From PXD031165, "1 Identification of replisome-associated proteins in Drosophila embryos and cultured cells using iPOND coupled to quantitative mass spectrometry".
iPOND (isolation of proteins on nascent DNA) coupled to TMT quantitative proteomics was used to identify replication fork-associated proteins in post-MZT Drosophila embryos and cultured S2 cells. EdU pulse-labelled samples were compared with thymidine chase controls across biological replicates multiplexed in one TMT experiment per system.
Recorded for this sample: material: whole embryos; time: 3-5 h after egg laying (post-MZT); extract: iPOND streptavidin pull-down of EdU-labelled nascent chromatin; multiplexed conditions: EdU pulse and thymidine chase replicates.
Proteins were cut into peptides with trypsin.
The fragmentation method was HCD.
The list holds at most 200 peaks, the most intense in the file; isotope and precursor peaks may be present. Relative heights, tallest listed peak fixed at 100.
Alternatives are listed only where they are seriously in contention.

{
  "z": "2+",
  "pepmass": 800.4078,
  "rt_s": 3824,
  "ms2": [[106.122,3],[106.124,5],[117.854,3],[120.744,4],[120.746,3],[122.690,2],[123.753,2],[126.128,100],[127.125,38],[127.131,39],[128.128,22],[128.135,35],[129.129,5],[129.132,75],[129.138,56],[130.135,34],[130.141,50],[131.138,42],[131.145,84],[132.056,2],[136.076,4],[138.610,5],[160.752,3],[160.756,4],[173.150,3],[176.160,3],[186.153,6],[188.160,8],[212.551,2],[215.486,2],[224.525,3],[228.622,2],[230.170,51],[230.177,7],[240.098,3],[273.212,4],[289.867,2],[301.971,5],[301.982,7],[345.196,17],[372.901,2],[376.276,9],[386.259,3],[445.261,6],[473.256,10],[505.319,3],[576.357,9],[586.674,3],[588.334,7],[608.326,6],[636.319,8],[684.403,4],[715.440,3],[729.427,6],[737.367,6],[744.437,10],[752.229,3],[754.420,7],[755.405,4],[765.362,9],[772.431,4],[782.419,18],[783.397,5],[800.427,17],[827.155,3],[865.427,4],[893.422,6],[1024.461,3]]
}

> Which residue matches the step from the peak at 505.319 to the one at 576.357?
Delta = 71.038; match: alanine (A) (residue mass 71.037).

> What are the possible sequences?
[TMT6plex]-DQYEQMAEK[TMT6plex], 99%

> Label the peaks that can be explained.
376.276 y1+, 505.319 y2+, 576.357 y3+, 345.196 b1+, 473.256 b2+, 636.319 b3+, 765.362 b4+, 893.422 b5+, 1024.461 b6+, 445.261 a2+, 608.326 a3+, 737.367 a4+, 865.427 a5+, 136.076 imm. Y, 230.170 whole tag, 126.128 reporter, 127.125 reporter, 127.131 reporter, 128.128 reporter, 128.135 reporter, 129.129 reporter, 129.132 reporter, 129.138 reporter, 130.135 reporter, 130.141 reporter, 131.138 reporter, 131.145 reporter